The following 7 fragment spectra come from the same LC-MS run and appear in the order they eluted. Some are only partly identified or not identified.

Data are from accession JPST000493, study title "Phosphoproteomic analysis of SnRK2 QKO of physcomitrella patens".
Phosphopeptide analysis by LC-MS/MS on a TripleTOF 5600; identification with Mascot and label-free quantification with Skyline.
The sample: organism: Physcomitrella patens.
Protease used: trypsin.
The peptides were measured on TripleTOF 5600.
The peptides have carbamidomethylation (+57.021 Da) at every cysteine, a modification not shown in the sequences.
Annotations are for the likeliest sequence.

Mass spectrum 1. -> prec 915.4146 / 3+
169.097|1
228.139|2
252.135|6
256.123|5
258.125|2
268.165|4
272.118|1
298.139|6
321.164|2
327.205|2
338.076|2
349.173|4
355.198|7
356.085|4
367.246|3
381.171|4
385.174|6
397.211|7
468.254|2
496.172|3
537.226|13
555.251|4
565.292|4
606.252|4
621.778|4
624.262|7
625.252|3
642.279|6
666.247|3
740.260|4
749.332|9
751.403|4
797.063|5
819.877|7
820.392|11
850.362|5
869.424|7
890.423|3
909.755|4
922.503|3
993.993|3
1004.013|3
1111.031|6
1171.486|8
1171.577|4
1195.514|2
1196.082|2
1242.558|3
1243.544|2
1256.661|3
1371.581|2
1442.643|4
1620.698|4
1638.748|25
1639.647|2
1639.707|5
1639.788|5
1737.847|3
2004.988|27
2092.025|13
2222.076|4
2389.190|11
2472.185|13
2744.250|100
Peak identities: [(349.173, "y3+ +SDK"), (749.332, "y7+"), (850.362, "y8+ +T"), (1242.558, "y12+"), (621.778, "y12++"), (1371.581, "y13+ +E"), (1442.643, "y14+ +A"), (1638.748, "y16+ +PV"), (819.877, "y16++"), (1737.847, "y17+ +V"), (869.424, "y17++"), (2004.988, "y20+ +PAV"), (2092.025, "y21+ +S"), (1111.031, "y22++ +E"), (2389.190, "y24+ +PA"), (356.085, "b3+ +S(ph)ST"), (740.260, "b7+"), (993.993, "y20-H2O++"), (2472.185, "y25-H2O+"), (338.076, "b3-H2O+"), (555.251, "b6-H3PO4+"), (642.279, "b7-H3PO4+"), (909.755, "precursor-NH3+++"), (268.165, "PAV internal"), (298.139, "PAE internal"), (355.198, "SPAV internal"), (385.174, "PAES internal"), (397.211, "PVAE internal")]
Plausible peptides: {"S(ph)STPAESPAVVPVAEAPSHTPTSDSDK": "about even, 50%", "SST(ph)PAESPAVVPVAEAPSHTPTSDSDK": "less likely, 25%", "SS(ph)TPAESPAVVPVAEAPSHTPTSDSDK": "less likely, 10%"}

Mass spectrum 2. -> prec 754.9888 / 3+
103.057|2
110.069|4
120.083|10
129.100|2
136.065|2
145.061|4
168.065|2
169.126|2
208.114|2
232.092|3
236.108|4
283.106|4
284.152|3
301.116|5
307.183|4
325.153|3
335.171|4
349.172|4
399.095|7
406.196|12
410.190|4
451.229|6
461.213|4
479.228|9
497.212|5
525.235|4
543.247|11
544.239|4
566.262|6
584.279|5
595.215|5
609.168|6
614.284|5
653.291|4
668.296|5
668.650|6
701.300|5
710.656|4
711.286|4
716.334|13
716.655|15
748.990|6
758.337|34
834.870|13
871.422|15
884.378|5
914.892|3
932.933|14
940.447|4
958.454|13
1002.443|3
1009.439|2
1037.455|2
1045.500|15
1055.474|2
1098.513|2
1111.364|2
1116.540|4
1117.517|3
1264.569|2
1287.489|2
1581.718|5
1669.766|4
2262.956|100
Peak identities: [(349.172, "y3+ +SDK"), (406.196, "y4+ +G"), (543.247, "y5+ +H"), (614.284, "y6+ +A"), (758.337, "y8+ +GS"), (871.422, "y9+ +L"), (958.454, "y10+ +S"), (1045.500, "y11+ +S"), (1116.540, "y12+ +A"), (1581.718, "y17+"), (834.870, "y18++ +S"), (932.933, "y20++ +PV"), (145.061, "b2+ +SG"), (232.092, "b3+ +S"), (399.095, "b4+ +S(ph)"), (595.215, "b6+ +PV"), (525.235, "y5-H2O+"), (940.447, "y10-H2O+"), (1098.513, "y12-H2O+"), (301.116, "b4-H3PO4+"), (584.279, "b7-H3PO4+"), (1287.489, "b14-H2O+"), (748.990, "precursor-H2O+++"), (2262.956, "precursor+"), (110.069, "imm H"), (120.083, "imm F")]
Plausible peptides: {"SGSS(ph)PVSSGSSFASSLGSAHGSDK": "highly likely, 95%"}
Calculated monoisotopic mass: 2261.9438 Da | Cleavages seen: 14 of 23 | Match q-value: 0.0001

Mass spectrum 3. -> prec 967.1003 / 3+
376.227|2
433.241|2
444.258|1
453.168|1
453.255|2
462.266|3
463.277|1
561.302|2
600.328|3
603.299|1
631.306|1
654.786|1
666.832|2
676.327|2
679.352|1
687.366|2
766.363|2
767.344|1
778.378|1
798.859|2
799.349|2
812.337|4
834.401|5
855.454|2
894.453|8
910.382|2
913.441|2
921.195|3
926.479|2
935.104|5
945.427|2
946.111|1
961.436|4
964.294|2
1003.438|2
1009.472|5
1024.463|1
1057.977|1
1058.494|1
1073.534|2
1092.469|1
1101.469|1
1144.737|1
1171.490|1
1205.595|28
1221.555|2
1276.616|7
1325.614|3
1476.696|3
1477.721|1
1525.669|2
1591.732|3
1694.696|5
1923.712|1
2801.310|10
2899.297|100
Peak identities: [(679.352, "y6+"), (894.453, "y9+ +GAS"), (1009.472, "y10+ +D"), (1205.595, "y12+ +PV"), (603.299, "y12++"), (1276.616, "y13+ +A"), (1476.696, "y15+ +AE"), (1591.732, "y16+ +D"), (1057.977, "y21++"), (1024.463, "b9+"), (1171.490, "b10+ +M(ox)"), (654.786, "b11++ +H"), (812.337, "b14++ +DAE"), (1694.696, "b15+ +A"), (1003.438, "b18++ +PVD"), (453.255, "b4-H2O+"), (600.328, "b5-H2O+"), (687.366, "b6-H3PO4+"), (855.454, "b8-H3PO4+"), (926.479, "b9-H3PO4+"), (1073.534, "b10-H3PO4+"), (1325.614, "b12-H3PO4+"), (1525.669, "b14-H3PO4+"), (798.859, "b15-H3PO4++"), (961.436, "precursor-NH3+++"), (2899.297, "precursor+")]
Plausible peptides: {"RLNSFS(ph)PAAM(ox)HDAEAPVDGASGGVYQR": "about even, 50%", "RLNS(ph)FSPAAM(ox)HDAEAPVDGASGGVYQR": "about even, 40%"}

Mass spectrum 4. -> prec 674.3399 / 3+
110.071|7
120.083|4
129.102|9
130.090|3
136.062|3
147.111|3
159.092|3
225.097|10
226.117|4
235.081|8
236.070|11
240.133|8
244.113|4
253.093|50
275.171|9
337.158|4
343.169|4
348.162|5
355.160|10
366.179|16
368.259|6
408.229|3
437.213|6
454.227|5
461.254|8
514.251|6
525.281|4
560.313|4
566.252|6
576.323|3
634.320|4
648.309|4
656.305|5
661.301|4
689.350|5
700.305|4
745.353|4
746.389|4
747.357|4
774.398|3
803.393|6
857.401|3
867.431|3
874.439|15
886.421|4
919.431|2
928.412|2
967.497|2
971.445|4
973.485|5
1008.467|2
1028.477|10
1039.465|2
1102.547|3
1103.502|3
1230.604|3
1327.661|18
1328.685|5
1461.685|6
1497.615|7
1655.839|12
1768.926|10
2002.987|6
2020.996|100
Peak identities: [(147.111, "y1+ +K"), (275.171, "y3+ +GA"), (461.254, "y4+ +W"), (560.313, "y5+ +V"), (689.350, "y6+ +E"), (803.393, "y7+ +N"), (874.439, "y8+ +A"), (1102.547, "y10+ +EV"), (1230.604, "y12+ +GA"), (1327.661, "y13+ +P"), (1655.839, "y16+ +AEK"), (1768.926, "y17+ +I"), (253.093, "b2+ +DH"), (366.179, "b3+ +I"), (437.213, "b4+ +A"), (566.252, "b5+ +E"), (1461.685, "b14+"), (129.102, "y1-H2O+"), (857.401, "y8-NH3+"), (235.081, "b2-H2O+"), (348.162, "b3-H2O+"), (225.097, "a2+"), (2020.996, "precursor+"), (226.117, "PGA internal"), (355.160, "PGAE internal"), (454.227, "PGAEV internal"), (110.071, "imm H"), (159.092, "imm W")]
Plausible peptides: {"DHIAEKPGAEVANEVWGAK": "almost certain, 99%"}
Calculated monoisotopic mass: 2020.0014 Da | Cleavages seen: 14 of 18 | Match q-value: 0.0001

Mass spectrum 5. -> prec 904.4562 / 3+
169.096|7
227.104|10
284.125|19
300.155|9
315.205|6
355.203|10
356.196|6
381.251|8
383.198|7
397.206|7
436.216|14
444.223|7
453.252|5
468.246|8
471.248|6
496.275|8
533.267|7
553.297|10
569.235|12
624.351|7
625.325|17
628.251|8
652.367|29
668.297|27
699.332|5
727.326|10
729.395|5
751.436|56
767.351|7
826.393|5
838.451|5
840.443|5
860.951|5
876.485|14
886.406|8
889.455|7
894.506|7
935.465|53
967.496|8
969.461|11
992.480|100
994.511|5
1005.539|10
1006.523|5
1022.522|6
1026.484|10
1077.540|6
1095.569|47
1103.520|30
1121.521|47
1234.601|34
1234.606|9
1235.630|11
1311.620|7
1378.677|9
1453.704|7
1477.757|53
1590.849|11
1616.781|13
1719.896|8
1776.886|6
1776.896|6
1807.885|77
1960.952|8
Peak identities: [(315.205, "y3+ +PAK"), (569.235, "y5+ +SS(ph)"), (668.297, "y6+ +V"), (935.465, "y9+ +PAV"), (992.480, "y10+ +G"), (1121.521, "y11+ +E"), (1234.606, "y12+ +I"), (1616.781, "y16+"), (1960.952, "y20+"), (468.246, "b5+"), (652.367, "b7+ +AL"), (751.436, "b8+ +V"), (838.451, "b9+ +S"), (967.496, "b10+ +E"), (1095.569, "b12+ +GA"), (1378.677, "b15+ +PEG"), (1477.757, "b16+ +V"), (1590.849, "b17+ +I"), (1719.896, "b18+ +E"), (1776.896, "b19+ +G"), (471.248, "y5-H3PO4+"), (894.506, "y10-H3PO4+"), (1103.520, "y11-H2O+"), (1006.523, "b11-H2O+"), (1077.540, "b12-H2O+"), (169.096, "PA internal"), (227.104, "PE internal"), (284.125, "DPA internal"), (300.155, "IEG internal"), (381.251, "PALV internal"), (397.206, "DPAL internal"), (496.275, "PEGVI internal")]
Plausible peptides: {"VGVDPALVSEGAPEGVIEGPAVVSS(ph)PAK": "more likely than not, 80%", "VGVDPALVSEGAPEGVIEGPAVVS(ph)SPAK": "less likely, 20%"}

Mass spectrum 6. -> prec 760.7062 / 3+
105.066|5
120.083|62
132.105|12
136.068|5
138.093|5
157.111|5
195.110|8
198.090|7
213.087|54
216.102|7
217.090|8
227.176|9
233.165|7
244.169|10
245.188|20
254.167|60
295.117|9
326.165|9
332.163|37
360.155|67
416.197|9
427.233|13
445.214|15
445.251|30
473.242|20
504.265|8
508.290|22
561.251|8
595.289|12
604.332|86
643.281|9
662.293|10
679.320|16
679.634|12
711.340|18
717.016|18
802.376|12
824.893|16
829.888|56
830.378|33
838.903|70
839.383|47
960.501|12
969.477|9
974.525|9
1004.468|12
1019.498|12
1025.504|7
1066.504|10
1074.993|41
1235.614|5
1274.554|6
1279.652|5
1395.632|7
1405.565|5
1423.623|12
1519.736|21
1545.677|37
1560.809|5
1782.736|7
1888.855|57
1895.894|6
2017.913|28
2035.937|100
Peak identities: [(245.188, "y2+ +LL"), (604.332, "y5+ +PDF"), (445.214, "b8++"), (838.903, "b16++"), (1888.855, "b18+ +PD"), (2035.937, "b19+ +F"), (1074.993, "b20++ +L"), (227.176, "y2-H2O+"), (508.290, "b5-H3PO4+"), (1545.677, "b15-H2O+"), (829.888, "b16-H2O++"), (830.378, "b16-NH3++"), (2017.913, "b19-H2O+"), (969.477, "b19-H3PO4++"), (1066.504, "b20-NH3++"), (213.087, "PD internal"), (360.155, "PDF internal"), (473.242, "IPDF internal"), (120.083, "imm F")]
Plausible peptides: {"RPGKS(ph)PVSNSQNSGSIPDFLL": "about even, 40%", "RPGKSPVSNSQNS(ph)GSIPDFLL": "less likely, 25%", "RPGKSPVS(ph)NSQNSGSIPDFLL": "less likely, 10%", "RPGKSPVSNS(ph)QNSGSIPDFLL": "less likely, 10%", "something unlisted": "less likely, 15%"}

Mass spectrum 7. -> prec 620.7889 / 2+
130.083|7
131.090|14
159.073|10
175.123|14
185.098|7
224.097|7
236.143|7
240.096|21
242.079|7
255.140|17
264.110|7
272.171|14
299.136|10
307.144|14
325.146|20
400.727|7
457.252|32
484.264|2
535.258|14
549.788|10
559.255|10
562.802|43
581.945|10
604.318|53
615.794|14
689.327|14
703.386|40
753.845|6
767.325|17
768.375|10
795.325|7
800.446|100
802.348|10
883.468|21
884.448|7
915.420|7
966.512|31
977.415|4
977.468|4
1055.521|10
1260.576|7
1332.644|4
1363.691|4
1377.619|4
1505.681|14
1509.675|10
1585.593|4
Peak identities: [(272.171, "y2+ +PR"), (457.252, "y4+ +GQ"), (604.318, "y5+ +F"), (703.386, "y6+ +V"), (800.446, "y7+ +P"), (400.727, "y7++"), (883.468, "y8-H3PO4+")]
Plausible peptides: {"TGTT(ph)PVFGQPR": "highly likely, 90%", "TGT(ph)TPVFGQPR": "less likely, 5%"}
Calculated monoisotopic mass: 1239.5649 Da | Cleavages seen: 5 of 10